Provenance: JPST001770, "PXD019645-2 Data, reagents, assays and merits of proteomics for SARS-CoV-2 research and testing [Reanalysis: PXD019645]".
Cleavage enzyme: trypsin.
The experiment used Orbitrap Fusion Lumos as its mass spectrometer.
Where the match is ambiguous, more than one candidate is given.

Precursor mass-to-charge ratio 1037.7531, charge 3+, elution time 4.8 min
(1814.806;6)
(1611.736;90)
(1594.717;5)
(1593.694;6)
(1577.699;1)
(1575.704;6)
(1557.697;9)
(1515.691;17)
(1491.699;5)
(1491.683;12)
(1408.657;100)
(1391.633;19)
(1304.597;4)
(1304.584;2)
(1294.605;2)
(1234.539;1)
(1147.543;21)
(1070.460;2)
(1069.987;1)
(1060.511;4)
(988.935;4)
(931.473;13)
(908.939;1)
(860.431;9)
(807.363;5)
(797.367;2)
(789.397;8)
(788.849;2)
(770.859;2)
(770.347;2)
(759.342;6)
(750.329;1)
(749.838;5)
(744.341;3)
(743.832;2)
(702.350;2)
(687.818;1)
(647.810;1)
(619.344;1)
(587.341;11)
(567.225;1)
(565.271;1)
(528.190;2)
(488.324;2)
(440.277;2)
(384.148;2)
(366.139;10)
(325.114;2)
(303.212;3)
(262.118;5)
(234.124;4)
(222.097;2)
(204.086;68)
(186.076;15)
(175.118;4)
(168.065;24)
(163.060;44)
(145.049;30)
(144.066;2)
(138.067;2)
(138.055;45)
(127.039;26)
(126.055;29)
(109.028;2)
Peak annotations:
Y0	1408.657
Y1	1611.736
ox HexNAc	204.086
ox HexNAc fragment	138.055
ox HexNAc-2H2O	168.065
y10	1147.543
ox HexNAc-H2O	186.076
y8	931.473
y4	587.341
ox HexHexNAc	366.139
y7	860.431
y6	789.397
Y2	1814.806
b2	262.118
Y3^2+	988.935
a2	234.124
y9	1060.511
y1	175.118
y2	303.212
ox HexNAc fragment	144.066
ox Hex2HexNAc	528.190
y11	1294.605
y10-H2O^2+	565.271
y11^2+	647.810
b11	1234.539
ID: N(HexNAc2Hex8)FSEAASDFHKR, 90%
PTMs: an N-glycan of composition HexNAc2Hex8 on N1
Formula: C125H195N21O70
Theoretical neutral mass: 3110.2345 Da
Cleavages seen: 9 of 11
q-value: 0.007